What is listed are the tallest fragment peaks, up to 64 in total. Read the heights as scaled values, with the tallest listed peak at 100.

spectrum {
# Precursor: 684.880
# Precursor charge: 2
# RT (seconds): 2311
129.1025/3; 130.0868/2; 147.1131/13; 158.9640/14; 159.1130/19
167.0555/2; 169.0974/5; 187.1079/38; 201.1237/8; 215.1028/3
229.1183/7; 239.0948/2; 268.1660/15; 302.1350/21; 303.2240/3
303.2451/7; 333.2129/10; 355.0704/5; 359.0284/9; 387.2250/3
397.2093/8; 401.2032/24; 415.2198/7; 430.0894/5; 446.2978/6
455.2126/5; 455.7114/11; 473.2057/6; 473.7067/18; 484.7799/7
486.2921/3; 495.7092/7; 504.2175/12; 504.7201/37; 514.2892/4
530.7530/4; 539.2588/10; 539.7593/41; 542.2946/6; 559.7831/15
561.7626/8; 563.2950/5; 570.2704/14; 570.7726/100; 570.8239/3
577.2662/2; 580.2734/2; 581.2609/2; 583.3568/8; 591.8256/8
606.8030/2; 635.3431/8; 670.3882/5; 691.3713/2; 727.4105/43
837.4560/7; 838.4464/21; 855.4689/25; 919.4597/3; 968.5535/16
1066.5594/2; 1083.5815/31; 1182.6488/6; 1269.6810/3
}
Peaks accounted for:
y1 +K: 147.1131
y3 +SV: 333.2129
y4 +L: 446.2978
y5 +H: 583.3568
y6 +S: 670.3882
y7 +G: 727.4105
y8 +Q: 855.4689
y9 +I: 968.5535
y9^2: 484.7799
y10 +D: 1083.5815
y10^2: 542.2946
y11 +V: 1182.6488
y11^2: 591.8256
y12 +S: 1269.6810
y12^2: 635.3431
b2 +VS: 187.1079
b4 +VD: 401.2032
b5 +I: 514.2892
y1-H2O: 129.1025
y1-NH3: 130.0868
y8-H2O: 837.4560
y8-NH3: 838.4464
y10-NH3: 1066.5594
b2-H2O: 169.0974
b3-H2O: 268.1660
a2: 159.1130
a5: 486.2921
LS internal: 201.1237
VD internal: 215.1028
DI internal: 229.1183
SVD internal: 302.1350
SVDI internal: 415.2198
Interpretation: VSVDIQGSHLSVK
ID confidence: high
Not ruled out: none found
Mods: none
Bonds covered: 11 of 12
Protein's organism: Synechocystis sp.
Observed mass: 1367.745 Da

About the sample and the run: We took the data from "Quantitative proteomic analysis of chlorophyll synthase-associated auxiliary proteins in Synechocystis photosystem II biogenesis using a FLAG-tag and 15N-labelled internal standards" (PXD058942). The biological material was derived from Synechocystis sp. PCC 6803. Protein cleavage by trypsin. Instrument used: Q Exactive HF.